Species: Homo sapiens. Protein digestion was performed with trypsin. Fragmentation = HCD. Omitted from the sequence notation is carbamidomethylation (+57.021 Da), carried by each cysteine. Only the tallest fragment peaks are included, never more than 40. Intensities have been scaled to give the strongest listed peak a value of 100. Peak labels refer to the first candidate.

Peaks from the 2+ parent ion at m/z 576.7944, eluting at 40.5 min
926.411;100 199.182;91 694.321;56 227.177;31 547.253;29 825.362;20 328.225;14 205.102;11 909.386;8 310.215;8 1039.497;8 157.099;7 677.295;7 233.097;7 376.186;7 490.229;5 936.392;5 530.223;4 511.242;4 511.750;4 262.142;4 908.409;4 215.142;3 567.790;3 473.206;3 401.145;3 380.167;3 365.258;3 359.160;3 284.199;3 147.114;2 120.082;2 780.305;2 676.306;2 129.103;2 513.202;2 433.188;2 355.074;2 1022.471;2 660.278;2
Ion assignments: 147.114 (y1 +K); 262.142 (y2 +D); 376.186 (y3 +N); 490.229 (y4 +N); 547.253 (y5 +G); 694.321 (y6 +F); 825.362 (y7 +M); 926.411 (y8 +T); 1039.497 (y9 +I); 227.177 (b2 +II); 328.225 (b3 +T); 129.103 (y1-18); 359.160 (y3-17); 473.206 (y4-17); 530.223 (y5-17); 676.306 (y6-18); 677.295 (y6-17); 908.409 (y8-18); 909.386 (y8-17); 1022.471 (y9-17); 511.242 (y9-18^2); 310.215 (b3-18); 199.182 (a2); 567.790 (p-18^2); 205.102 (internal TM-28); 215.142 (internal IT); 233.097 (internal TM); 380.167 (internal TMF); 401.145 (internal GNND); 433.188 (internal FGNN); 120.082 (F immonium)
First choice: IITMFGNNDK
Est. probability: 99%
Modifications: none; Formula: C50H81N13O16S; Theoretical neutral mass: 1151.5645 Da; Protein match: ATP-binding cassette sub-family B member 5 (ABCB5, Q2M3G0); Order not shown by the fragments: none